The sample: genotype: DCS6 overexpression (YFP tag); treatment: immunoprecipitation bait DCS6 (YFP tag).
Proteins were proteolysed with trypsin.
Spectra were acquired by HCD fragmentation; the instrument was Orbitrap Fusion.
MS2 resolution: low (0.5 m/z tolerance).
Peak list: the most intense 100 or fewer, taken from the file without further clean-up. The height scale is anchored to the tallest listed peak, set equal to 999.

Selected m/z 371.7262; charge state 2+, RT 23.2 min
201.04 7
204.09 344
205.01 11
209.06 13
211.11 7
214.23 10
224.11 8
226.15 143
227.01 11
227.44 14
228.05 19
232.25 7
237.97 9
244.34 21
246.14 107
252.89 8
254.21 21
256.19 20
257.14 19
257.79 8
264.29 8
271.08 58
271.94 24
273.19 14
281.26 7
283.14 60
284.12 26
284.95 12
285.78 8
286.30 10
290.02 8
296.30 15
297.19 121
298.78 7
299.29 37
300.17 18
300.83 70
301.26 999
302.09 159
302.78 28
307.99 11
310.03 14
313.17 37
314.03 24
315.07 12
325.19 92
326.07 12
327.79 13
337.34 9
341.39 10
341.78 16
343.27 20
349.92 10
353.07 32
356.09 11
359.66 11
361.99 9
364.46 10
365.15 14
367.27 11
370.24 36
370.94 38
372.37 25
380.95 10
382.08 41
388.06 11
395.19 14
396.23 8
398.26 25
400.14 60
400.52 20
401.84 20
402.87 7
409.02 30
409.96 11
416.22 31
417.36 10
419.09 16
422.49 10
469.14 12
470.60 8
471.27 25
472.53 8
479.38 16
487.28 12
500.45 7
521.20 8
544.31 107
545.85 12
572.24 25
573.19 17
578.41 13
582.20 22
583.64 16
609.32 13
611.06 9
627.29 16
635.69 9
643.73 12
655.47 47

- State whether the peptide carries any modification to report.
  No.

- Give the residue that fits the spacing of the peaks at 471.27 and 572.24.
  Gap of 100.97 observed, consistent with residue mass 101.05 for threonine (T).

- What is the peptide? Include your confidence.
  VATAVPGK (99%)

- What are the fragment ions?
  [(204.09, "y2"), (283.14, "y3-H2O"), (301.26, "y3"), (325.19, "b4-H2O"), (343.27, "b4"), (400.14, "y4"), (471.27, "y5"), (572.24, "y6")]

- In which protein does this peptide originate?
  Uncharacterized protein (AXX17_At5g05610, A0A178UFW7), residues 633 to 640 (not unique: other genes encoding it, 3).